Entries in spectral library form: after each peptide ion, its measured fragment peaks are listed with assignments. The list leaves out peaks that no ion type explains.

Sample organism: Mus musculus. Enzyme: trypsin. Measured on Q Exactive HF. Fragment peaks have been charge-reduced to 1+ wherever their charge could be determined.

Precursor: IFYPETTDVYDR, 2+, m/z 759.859
(175.119,10) y1
(199.071,2) internal TD-H2O
(199.107,5) internal PE-CO
(203.103,3) internal TT
(217.081,1) internal TD
(227.103,3) internal PE
(231.097,2) internal ET
(233.165,25) a2
(261.160,29) b2
(328.148,1) internal PET
(424.227,1) b3
(539.247,5) y9-H2O^2
(552.278,8) y4
(667.303,2) y5
(751.374,1) b6
(768.351,3) y6
(869.399,12) y7
(998.449,6) y8
(1077.476,2) y9-H2O
(1095.495,100) y9
(1258.559,41) y10
Estimated probability: 0.99

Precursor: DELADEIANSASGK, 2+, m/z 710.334
(147.113,5) y1
(157.134,2) internal LA-CO
(185.129,3) internal LA
(187.071,1) internal AD
(204.134,5) y2
(217.082,32) a2
(245.077,100) b2
(291.166,13) y3
(300.156,5) internal LAD
(316.115,7) internal ADE
(330.166,5) a3
(340.149,3) b3-H2O
(358.161,42) b3
(362.203,7) y4
(401.204,2) a4
(411.187,2) b4-H2O
(429.198,18) b4
(449.235,12) y5
(526.215,5) b5-H2O
(544.226,2) b5
(546.252,1) y6-NH3
(563.278,20) y6
(617.291,2) y7-NH3
(634.315,61) y7
(673.268,6) b6
(747.399,30) y8
(858.431,4) y9-H2O
(876.441,18) y9
(973.465,1) y10-H2O
(991.469,65) y10
(1044.498,2) y11-H2O
(1045.487,2) y11-NH3
(1062.506,70) y11
(1175.590,13) y12
Estimated probability: 0.99

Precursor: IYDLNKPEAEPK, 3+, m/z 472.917
(147.113,12) y1
(200.139,9) internal LN-CO
(201.123,28) internal DL-CO
(209.092,7) internal PE-H2O
(226.155,15) y2-H2O
(227.103,6) internal PE
(228.134,8) internal LN
(229.118,10) internal DL
(243.145,9) internal NK
(244.165,73) y2
(249.160,51) a2
(277.154,9) b2
(279.097,16) internal YD
(298.139,4) internal PEA
(343.161,4) internal DLN
(355.197,7) y3-H2O
(392.181,7) b3
(399.721,6) y7^2
(427.182,23) internal PEAE
(444.244,4) y4
(555.276,7) y5-H2O
(562.286,2) y10-NH3^2
(573.286,2) y5
(670.340,100) y6
(798.434,14) y7
(895.452,2) y8-NH3
(912.479,15) y8
(1025.562,23) y9
(1140.588,91) y10
(1286.629,5) y11-NH3
(1303.655,75) y11
Estimated probability: 0.99